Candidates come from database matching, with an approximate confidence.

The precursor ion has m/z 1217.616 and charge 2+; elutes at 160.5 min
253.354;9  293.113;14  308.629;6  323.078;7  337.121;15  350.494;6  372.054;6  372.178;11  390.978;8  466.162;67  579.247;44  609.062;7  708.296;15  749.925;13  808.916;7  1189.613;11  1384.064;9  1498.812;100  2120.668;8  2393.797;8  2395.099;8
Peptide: (+42.01)-MYEIEEVPLVWIELKDETR (very likely)
Modifications: acetylation on the N-terminus | Chemical formula: C111H172N24O35S | Theoretical neutral mass: 2433.2138 Da | Protein: Xaa-Pro dipeptidyl-peptidase C-terminal domain-containing protein (NEMVEDRAFT_v1g136834, A7SXL0) | Location: 1-19 | Organism: Nematostella vectensis | Observed mass: 2433.217 Da
Assigned peaks:
internal YE 293.113
b_2 337.121
internal EIE 372.178
b_3 466.162
b_4 579.247
b_5 708.296
y_12(2+) 749.925
y_9 1189.613
y_12 1498.812

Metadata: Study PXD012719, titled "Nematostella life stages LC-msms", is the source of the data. The sample is from Nematostella vectensis. Eggs dejellied with cysteine; lysis in 8 M urea/ammonium bicarbonate, DTT/iodoacetamide, trypsin digestion, C18 StageTip desalting; nanoUHPLC 180-min gradient on 50 cm PepMap C18, Q Exactive Plus, data-dependent top-15 HCD. Digestion protease: trypsin. Fragmented using HCD.